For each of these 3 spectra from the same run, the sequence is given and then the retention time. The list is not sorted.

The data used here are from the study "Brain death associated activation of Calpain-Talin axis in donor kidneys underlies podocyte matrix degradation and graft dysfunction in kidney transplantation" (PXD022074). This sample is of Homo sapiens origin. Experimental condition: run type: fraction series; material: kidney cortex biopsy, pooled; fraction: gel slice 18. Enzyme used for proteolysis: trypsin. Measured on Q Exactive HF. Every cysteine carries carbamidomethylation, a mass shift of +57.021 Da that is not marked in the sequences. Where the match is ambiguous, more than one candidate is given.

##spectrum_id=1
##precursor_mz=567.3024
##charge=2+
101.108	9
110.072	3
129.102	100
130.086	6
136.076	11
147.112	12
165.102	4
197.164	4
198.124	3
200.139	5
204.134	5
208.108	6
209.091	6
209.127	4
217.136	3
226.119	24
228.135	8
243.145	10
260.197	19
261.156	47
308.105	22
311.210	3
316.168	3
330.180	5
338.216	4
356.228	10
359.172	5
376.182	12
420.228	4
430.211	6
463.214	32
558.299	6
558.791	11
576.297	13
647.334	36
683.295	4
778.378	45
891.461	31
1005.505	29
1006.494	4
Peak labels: 147.112 y1, 204.134 y2, 261.156 y3, 376.182 y4, 463.214 y5, 576.297 y6, 647.334 y7, 778.378 y8, 891.461 y9, 1005.505 y10, 243.145 b2, 356.228 b3, 129.102 y1-H2O, 130.086 y1-NH3, 226.119 b2-NH3, 338.216 b3-H2O, 101.108 a1, 558.791 parent-NH3^2+, 200.139 NI-CO internal, 228.135 NI internal, 316.168 IMA internal, 359.172 NIM internal, 430.211 NIMA internal
Peptide: KNIMALSDGGK
Estimated confidence: very strong
Eluted at 29.9 min

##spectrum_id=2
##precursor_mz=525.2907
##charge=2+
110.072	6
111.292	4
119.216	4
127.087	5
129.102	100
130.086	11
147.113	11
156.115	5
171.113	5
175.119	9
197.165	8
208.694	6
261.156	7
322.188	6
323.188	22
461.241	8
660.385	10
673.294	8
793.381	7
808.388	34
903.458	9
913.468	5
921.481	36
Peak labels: 147.113 y1, 261.156 y3, 808.388 y7, 921.481 y8, 461.241 y8^2+, 660.385 b5, 903.458 b8, 129.102 y1-H2O, 130.086 y1-NH3, 322.188 b5-NH3^2+
Peptide: KIFRDEGGK
Estimated confidence: very strong
Eluted at 21.4 min

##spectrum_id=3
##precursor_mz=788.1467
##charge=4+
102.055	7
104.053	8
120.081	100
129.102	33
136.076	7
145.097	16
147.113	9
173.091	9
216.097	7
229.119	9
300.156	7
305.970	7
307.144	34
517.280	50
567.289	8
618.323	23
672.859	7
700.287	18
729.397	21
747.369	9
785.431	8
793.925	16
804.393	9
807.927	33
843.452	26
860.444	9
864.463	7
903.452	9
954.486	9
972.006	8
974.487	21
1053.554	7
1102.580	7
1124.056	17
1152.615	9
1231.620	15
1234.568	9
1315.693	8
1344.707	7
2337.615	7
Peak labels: 147.113 y1, 307.144 y2, 517.280 y4, 618.323 y5, 747.369 y6, 860.444 y7, 974.487 y8, 1102.580 y9, 1231.620 y10, 1344.707 y11, 672.859 y11^2+, 729.397 y12^2+, 793.925 y13^2+, 843.452 y14^2+, 1124.056 y19^2+, 173.091 b2, 804.393 b8, 903.452 b9, 1234.568 b12, 129.102 y1-H2O, 145.097 a2, 102.055 immonium E, 104.053 immonium M
Peptide: ATM[Oxidation]DAGKLVSDEMVVELIEKNLETPLCK
Estimated confidence: very strong
Probable co-eluting peptide: QENQEAVGGFFSQIGELYVVHHLWAYK [z=4] - 567.289 y4, 700.287 b6, 954.486 y7, 1053.554 y8, 1152.615 y9
Eluted at 71.7 min